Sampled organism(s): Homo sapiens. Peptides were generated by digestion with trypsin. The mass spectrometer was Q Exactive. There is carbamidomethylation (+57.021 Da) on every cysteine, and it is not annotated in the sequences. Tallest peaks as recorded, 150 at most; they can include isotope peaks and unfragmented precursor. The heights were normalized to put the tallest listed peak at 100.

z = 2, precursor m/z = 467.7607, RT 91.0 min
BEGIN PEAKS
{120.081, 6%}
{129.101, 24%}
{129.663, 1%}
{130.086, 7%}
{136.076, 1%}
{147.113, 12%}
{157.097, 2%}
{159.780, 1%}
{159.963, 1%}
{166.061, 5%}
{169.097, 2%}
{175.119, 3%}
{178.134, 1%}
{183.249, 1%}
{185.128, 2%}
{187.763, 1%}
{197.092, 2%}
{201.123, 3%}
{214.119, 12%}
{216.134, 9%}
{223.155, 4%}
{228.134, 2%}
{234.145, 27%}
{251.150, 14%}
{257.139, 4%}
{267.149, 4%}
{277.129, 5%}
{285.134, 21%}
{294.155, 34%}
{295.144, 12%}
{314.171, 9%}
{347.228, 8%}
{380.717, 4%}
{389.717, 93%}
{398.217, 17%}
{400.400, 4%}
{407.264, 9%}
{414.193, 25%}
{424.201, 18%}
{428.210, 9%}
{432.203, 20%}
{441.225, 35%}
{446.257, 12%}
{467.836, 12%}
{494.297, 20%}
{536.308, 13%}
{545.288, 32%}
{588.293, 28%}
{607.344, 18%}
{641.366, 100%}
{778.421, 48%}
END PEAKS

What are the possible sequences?
[+43.0058]-IHFFLSK (confidence 0.90)

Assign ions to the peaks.
imm F at 120.081, a1 at 129.101, y1-NH3 at 130.086, y1 at 147.113, b1 at 157.097, int. LS at 201.123, y2-H2O at 216.134, y2 at 234.145, int. HF-CO at 257.139, int. FF-CO at 267.149, int. HF at 285.134, b2 at 294.155, int. FF at 295.144, y3 at 347.228, y6++ at 389.717, int. HFF at 432.203, b3 at 441.225, y4 at 494.297, int. HFFL at 545.288, b4 at 588.293, y5 at 641.366, y6 at 778.421

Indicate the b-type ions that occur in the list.
b1, b2, b3 and b4.